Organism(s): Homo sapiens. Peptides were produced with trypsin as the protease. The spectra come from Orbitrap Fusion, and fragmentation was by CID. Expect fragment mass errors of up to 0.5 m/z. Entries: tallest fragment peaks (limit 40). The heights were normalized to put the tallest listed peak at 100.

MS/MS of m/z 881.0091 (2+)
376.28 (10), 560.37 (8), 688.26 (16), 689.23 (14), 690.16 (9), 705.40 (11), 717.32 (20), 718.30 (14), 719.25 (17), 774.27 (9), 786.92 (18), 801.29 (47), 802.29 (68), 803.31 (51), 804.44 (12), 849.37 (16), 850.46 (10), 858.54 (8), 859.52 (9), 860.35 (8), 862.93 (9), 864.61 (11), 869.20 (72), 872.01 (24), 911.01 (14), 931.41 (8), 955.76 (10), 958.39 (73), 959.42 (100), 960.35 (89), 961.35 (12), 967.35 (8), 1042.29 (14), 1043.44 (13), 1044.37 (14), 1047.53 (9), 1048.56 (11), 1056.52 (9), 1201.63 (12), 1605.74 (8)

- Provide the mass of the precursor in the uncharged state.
  1760.004 Da, found by subtracting 1.00728 from the m/z and multiplying the difference by 2.

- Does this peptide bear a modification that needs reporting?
  Yes. To be listed: a TMT 6/10/11-plex tag on the N-terminus and a TMT 6/10/11-plex tag on K11.

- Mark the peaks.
  - y1, 376.28
- y3, 560.37
- y10^2+, 688.26
- y5, 802.29
- prec-H2O^2+, 872.01
- b6, 959.42
- b8, 1201.63

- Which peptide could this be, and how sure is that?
  - (+229.16)-RDLSEELEALK(+229.16) [0.95]

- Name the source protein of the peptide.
  Myosin-10 (MYH10, P35580), residues 1142 to 1152.

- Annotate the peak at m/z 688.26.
  The m/z 688.26 peak is y10^2+, meaning the last 10 residues (DLSEELEALK), charge 2+.

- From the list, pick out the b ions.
  b6 and b8.